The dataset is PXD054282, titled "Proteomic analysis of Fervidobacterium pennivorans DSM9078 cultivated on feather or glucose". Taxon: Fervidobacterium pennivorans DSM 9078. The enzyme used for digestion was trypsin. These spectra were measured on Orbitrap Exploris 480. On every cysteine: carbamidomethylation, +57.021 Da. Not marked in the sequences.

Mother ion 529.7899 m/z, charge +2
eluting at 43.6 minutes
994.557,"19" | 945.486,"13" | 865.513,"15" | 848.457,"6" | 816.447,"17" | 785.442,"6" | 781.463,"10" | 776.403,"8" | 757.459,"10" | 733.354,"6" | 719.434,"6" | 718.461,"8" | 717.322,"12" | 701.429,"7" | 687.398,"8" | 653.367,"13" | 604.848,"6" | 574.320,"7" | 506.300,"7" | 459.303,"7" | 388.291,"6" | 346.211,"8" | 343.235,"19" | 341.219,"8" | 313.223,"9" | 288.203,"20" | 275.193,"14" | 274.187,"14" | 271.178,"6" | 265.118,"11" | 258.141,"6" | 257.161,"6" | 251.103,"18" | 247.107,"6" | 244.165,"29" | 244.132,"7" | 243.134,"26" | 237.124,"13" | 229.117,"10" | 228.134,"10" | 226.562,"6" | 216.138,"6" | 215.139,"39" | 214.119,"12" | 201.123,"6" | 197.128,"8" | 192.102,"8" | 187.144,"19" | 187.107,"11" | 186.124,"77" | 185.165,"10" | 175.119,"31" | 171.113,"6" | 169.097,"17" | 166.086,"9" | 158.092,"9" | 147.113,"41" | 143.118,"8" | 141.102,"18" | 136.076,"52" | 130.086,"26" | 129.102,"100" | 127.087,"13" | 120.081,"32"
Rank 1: IEEIDLAQK
Conf.: confident
Chemical formula: C46H79N11O17
Monoisotopic mass: 1057.5655 Da
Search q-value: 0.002
Source protein: S-layer protein (Ferpe_0956, H9UC23)
Position in protein: 855-863
Precursor neutral mass: 1057.565 Da
Order not fixed by the main ion series: D5-L6, A7-Q8
What each peak is:
y1-H2O 129.102
y1-NH3 130.086
y1 147.113
a2 215.139
b2 243.134
y2-H2O 257.161
y2-NH3 258.141
y3 346.211
y5 574.320
y6 687.398
y7 816.447
y8 945.486